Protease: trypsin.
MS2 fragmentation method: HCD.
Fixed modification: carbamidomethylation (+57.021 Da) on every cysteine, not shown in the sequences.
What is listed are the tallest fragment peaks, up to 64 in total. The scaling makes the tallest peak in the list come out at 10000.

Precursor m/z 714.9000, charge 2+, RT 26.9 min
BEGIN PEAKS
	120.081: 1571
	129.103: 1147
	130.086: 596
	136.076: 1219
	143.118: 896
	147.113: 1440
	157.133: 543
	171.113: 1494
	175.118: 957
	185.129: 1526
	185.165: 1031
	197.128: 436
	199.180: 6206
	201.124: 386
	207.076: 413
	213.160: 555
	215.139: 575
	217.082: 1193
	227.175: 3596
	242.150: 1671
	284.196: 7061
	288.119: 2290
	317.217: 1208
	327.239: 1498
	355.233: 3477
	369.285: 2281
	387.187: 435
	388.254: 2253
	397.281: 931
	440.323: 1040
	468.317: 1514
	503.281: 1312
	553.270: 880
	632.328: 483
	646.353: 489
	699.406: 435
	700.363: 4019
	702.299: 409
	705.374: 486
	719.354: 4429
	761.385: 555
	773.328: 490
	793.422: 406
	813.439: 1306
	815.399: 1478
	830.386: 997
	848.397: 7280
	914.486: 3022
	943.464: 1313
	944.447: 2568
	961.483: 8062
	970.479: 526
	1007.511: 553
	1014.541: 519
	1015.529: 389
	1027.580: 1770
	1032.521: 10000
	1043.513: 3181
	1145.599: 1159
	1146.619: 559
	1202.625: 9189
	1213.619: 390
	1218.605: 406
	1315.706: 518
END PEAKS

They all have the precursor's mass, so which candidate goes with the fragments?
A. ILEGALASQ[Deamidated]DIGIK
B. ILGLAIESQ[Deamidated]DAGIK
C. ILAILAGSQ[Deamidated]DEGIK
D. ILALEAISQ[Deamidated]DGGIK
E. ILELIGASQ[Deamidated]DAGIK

(B)
How many b and y ions match? 5 for A, 16 for B, 5 for C, 5 for D and 9 for E.

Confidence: 99%
Peak annotations: 129.103 y(1)-H2O | 130.086 y(1)-NH3 | 143.118 internal-LG-CO | 147.113 y(1) | 157.133 internal-LA-CO | 171.113 internal-LG | 185.129 internal-LA | 199.180 a(2) | 217.082 internal-ES | 227.175 b(2) | 242.150 internal-GLA | 284.196 b(3) | 317.217 y(3) | 355.233 internal-LGLA | 369.285 a(4) | 388.254 y(4) | 397.281 b(4) | 440.323 a(5) | 468.317 b(5) | 503.281 y(5) | 632.328 y(6) | 719.354 y(7) | 830.386 y(8)-H2O | 848.397 y(8) | 943.464 y(9)-H2O | 944.447 y(9)-NH3 | 961.483 y(9) | 1032.521 y(10) | 1145.599 y(11) | 1202.625 y(12) | 1315.706 y(13)